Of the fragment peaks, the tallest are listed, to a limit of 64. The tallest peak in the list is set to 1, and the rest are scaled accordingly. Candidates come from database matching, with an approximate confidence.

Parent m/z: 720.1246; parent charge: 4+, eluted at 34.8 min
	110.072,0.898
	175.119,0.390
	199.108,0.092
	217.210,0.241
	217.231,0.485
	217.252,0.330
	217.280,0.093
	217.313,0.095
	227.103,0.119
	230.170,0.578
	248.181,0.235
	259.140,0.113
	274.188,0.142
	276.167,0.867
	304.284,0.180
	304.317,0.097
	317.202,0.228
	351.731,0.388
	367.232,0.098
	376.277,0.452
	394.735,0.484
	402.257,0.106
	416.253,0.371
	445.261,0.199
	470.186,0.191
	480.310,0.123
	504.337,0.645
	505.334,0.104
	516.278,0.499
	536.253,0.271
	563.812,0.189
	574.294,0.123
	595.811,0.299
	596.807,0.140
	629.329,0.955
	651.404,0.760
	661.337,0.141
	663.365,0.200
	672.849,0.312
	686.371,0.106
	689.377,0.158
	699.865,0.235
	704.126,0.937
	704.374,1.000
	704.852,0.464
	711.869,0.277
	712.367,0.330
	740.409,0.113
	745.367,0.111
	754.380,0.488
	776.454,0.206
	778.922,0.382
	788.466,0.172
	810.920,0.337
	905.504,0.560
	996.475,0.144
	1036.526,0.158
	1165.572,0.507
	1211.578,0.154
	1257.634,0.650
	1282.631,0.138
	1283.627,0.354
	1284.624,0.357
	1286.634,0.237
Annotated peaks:
704.374 precursor-CH4SO++++ isotope
629.329 y9++
704.126 precursor-CH4SO++++
110.072 imm H
651.404 y3
1257.634 y9
504.337 y2
230.170 intact tag
516.278 y7++
754.380 b9++
394.735 y4++
704.852 b8++
376.277 y1
351.731 b2++
778.922 y12++
416.253 b3++
810.920 b10++
595.811 b6++
470.186 internal PEGGE
788.466 y4
1036.526 b15-H2O++
661.337 b7++
227.103 internal EP
745.367 b9-H2O++
199.108 internal EP-CO
Assignment: (+229.16)-K(+229.16)DEPM(+15.99)DMSVIPEGGEHFQK(+229.16) 0.95
Molecular formula: C117[13C]12H204N27[15N]3O39S2 | Error: +1.2 ppm | Share of listed intensity explained: 56% | Bond coverage: 12 of 18 | Protein: TP53-binding protein 1 (Tp53bp1, F1M842) | Location: 392-410 | Species: Rattus norvegicus | Measured neutral mass: 2876.469 Da | Order not fixed by the main ion series: K1-D2, P4-D6, P11-E12, G13-E15

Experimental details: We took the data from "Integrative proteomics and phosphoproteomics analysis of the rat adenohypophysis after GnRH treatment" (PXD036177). Species of origin: Rattus norvegicus. Experimental condition: material: adenohypophysis; multiplexed conditions: negative control and GnRH (gonadorelin) treated. Digest: trypsin. Peptides were fragmented with HCD and the spectra were recorded on Q Exactive HF.